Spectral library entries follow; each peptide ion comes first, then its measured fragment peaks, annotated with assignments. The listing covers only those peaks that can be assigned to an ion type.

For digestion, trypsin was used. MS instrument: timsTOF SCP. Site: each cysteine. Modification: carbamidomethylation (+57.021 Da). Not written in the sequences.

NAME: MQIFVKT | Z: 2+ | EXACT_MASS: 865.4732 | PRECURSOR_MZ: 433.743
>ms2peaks
214.157/66 "internal QI-CO"
228.168/180 "internal VK"
232.113/81 "a2"
233.165/58 "internal IF-CO"
242.149/133 "internal QI"
243.078/160 "b2-NH3"
247.655/42 "y4^2"
248.160/715 "y2"
260.106/999 "b2"
261.161/283 "internal IF"
329.215/184 "y3-H2O"
347.225/260 "y3"
356.160/67 "b3-NH3"
359.217/109 "y6-H2O^2"
360.228/217 "internal IFV"
373.191/539 "b3"
375.235/196 "internal FVK"
389.218/280 "internal QIF"
425.232/51 "prec-NH3^2"
476.289/146 "y4-H2O"
477.279/57 "y4-NH3"
488.322/59 "internal IFVK"
494.298/571 "y4"
520.254/158 "b4"
589.367/103 "y5-H2O"
590.354/59 "y5-NH3"
607.379/803 "y5"
717.425/55 "y6-H2O"
718.414/147 "y6-NH3"
735.438/167 "y6"
Estimated confidence: confident, 98%